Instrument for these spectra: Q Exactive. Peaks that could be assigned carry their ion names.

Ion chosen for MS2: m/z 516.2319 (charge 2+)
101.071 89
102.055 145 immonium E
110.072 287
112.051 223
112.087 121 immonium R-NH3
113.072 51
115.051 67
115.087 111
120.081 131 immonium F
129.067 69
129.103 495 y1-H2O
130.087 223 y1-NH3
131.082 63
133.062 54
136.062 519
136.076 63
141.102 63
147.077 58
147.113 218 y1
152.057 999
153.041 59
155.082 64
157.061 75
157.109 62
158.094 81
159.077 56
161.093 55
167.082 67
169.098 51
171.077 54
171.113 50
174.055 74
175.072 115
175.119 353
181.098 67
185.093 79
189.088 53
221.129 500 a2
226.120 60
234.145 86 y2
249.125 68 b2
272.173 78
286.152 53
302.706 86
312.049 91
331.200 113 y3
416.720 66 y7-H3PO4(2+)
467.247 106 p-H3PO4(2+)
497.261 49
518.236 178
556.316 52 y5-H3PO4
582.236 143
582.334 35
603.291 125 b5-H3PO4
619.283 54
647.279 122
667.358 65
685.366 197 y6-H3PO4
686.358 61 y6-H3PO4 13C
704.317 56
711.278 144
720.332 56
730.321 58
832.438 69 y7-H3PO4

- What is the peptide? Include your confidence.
  - TFERS[Phospho]PSK (0.98)

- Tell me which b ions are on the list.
  b2.